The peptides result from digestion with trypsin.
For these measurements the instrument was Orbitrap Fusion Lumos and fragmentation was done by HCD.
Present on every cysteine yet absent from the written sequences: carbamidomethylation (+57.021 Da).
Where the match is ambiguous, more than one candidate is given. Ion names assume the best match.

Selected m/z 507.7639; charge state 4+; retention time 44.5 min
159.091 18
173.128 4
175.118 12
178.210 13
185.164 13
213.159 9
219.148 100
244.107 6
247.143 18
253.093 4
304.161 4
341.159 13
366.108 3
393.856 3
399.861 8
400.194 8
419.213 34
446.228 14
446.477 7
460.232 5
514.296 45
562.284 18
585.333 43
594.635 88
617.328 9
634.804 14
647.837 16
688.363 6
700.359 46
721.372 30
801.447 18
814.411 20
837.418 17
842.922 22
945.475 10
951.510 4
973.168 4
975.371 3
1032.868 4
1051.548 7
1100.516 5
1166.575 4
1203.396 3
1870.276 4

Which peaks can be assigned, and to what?
mz,ion
159.091,imm. W
175.118,y1
219.148,a2
244.107,internal GW
247.143,b2
253.093,internal HD
304.161,y2
341.159,internal PGW
419.213,y7 2+
446.228,y15 4+
446.477,y15 4+ isotope
514.296,y4
562.284,y14 3+
585.333,y5
594.635,y15 3+
647.837,y11 2+
700.359,y6
721.372,y12 2+
814.411,y13 2+
837.418,y7
842.922,y14 2+
1051.548,y9
1166.575,y10

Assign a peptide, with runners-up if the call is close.
FVPGWFKDTLHDAPIER [almost certain, 99%]